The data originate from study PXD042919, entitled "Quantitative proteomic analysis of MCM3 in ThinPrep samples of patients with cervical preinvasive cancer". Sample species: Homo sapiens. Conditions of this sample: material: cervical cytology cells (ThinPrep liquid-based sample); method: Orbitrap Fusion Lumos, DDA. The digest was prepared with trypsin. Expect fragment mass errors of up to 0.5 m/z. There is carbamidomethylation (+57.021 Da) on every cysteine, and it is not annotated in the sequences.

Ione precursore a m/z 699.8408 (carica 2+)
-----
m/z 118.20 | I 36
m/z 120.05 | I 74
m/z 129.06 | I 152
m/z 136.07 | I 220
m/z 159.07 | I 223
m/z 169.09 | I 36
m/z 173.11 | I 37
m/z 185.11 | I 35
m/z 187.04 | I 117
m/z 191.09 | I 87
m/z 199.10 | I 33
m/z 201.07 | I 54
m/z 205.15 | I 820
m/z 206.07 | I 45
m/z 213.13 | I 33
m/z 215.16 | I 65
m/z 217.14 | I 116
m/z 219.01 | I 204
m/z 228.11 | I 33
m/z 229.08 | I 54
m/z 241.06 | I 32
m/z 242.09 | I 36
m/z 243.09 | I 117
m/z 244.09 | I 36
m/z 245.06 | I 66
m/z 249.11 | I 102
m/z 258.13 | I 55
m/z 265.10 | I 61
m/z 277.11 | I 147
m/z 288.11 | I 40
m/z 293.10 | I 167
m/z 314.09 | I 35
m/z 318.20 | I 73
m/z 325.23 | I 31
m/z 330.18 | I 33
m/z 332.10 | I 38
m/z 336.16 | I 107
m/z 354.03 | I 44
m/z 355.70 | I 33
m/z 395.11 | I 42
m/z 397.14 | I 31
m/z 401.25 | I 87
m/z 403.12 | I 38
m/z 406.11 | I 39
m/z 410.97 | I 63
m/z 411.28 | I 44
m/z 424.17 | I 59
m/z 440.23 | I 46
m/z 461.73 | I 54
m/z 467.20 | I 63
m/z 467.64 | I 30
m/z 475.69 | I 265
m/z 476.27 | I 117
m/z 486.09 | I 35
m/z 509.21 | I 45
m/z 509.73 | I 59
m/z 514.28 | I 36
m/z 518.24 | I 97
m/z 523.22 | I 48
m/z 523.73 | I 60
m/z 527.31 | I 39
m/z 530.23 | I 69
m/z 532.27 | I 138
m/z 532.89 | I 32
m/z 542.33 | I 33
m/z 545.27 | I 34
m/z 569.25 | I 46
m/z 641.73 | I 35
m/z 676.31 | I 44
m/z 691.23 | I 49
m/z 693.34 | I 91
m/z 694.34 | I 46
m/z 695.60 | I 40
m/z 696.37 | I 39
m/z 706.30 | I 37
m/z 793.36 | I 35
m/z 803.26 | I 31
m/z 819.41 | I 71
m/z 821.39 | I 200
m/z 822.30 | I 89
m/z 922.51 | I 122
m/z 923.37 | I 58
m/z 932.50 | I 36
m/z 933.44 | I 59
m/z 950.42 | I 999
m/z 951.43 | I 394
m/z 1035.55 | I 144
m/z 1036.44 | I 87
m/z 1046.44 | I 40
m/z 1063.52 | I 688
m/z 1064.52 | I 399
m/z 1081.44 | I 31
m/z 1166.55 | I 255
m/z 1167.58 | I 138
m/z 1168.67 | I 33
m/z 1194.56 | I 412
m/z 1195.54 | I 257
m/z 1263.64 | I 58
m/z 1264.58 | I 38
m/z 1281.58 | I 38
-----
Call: MLREYQELMSV (high, 99%)
Matched intensity: 61%
Bond coverage: 9 of 10
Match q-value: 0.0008
Termini: one end was not made by the enzyme
Fragment annotation:
118.20,y1
136.07,imm(Y)
187.04,y2-H2O
205.15,y2
217.14,a2
245.06,b2
318.20,y3-H2O
336.16,y3
401.25,b3
475.69,b7 2+
530.23,b4
532.27,b8 2+
676.31,b5-NH3
693.34,b5
694.34,b5 isotope
706.30,y6
793.36,a6
821.39,b6
822.30,b6 isotope
932.50,b7-H2O
933.44,b7-NH3
950.42,b7
951.43,b7 isotope
1035.55,a8
1046.44,b8-NH3
1063.52,b8
1064.52,b8 isotope
1166.55,a9
1194.56,b9
1195.54,b9 isotope
1263.64,b10-H2O
1281.58,b10